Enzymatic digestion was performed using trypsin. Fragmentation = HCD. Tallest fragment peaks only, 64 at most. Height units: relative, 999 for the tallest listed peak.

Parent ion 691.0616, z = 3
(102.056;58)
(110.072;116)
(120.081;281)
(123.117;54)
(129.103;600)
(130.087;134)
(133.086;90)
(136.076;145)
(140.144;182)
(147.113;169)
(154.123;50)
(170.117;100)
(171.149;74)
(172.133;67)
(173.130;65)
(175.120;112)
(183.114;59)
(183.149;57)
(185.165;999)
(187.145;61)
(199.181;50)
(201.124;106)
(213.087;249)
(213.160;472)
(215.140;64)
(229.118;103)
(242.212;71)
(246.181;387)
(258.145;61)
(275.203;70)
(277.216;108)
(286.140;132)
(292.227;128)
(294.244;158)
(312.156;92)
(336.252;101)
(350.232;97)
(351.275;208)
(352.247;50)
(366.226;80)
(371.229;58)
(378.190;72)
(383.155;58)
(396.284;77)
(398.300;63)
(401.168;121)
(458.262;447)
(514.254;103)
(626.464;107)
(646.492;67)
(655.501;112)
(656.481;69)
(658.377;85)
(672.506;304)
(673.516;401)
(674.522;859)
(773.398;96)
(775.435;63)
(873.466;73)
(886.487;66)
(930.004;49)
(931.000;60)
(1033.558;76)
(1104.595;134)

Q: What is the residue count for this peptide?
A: Its length is 19 residues.

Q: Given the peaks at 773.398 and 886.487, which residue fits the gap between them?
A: Gap: 113.089 | Match: leucine or isoleucine (L/I) | Residue mass: 113.084

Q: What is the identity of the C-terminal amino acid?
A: Lysine, written K.

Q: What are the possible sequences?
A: IVLN[+0.9840]GIDLKAFLDSLPDVK, 99%

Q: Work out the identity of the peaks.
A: 120.081 immonium F, 129.103 y1-H2O, 130.087 y1-NH3, 147.113 y1, 185.165 a2, 213.160 b2, 246.181 y2, 286.140 int LN[+0.9840]G, 312.156 int PDV, 401.168 int N[+0.9840]GID, 458.262 y4, 658.377 y6, 773.398 y7, 873.466 y16²⁺, 886.487 y8, 930.004 y17²⁺, 1033.558 y9, 1104.595 y10

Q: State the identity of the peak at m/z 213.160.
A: What appears at m/z 213.160 is b2, namely the first 2 residues (IV), charge 1+.